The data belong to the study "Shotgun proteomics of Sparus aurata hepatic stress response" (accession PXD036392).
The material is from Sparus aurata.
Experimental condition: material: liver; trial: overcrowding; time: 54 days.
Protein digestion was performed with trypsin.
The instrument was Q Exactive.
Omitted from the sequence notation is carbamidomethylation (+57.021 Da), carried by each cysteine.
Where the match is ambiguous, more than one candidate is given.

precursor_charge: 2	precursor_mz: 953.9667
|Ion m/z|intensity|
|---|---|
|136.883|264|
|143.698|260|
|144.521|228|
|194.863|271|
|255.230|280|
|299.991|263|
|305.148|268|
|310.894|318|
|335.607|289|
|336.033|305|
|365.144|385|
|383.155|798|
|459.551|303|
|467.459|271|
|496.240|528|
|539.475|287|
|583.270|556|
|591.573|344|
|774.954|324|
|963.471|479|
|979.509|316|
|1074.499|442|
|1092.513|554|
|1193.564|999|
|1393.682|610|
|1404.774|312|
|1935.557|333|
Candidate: (pyro)-QTSTLSLTEENTETNKK (very likely, 90%)
Chemical formula: C78H131N21O34; Explained intensity: 47%; Bonds covered: 4 of 16; Species: Sparus aurata; Stretches of unproven order: Q1-L5, S6-L7, E10-K17
Ion assignments: y8 (963.471), y9 +E (1092.513), y10 +T (1193.564), y12 +SL (1393.682), y9-H2O (1074.499), b4-H2O (383.155), b5-H2O (496.240), b6-H2O (583.270)